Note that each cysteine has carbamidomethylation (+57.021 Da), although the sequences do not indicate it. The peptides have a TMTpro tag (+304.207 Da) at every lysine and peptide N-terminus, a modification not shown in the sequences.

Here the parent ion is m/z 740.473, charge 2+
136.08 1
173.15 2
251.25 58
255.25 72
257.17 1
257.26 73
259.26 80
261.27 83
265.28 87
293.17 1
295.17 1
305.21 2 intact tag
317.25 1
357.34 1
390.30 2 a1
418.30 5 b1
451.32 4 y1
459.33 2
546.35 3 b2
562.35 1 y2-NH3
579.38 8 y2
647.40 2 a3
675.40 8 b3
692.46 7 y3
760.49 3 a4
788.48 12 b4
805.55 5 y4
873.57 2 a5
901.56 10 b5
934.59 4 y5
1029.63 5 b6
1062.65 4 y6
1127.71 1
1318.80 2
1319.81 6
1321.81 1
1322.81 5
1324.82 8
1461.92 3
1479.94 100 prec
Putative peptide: LQELIQK (confidence 80%); or LQEILQK (confidence 10%)
The I/L forms fit the peaks equally well.
Observed mass: 1478.931 Da

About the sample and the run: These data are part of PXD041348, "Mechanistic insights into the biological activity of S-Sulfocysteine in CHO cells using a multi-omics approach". The sample was prepared from Cricetulus griseus. Proteins were proteolysed with trypsin. Instrument used: timsTOF Pro.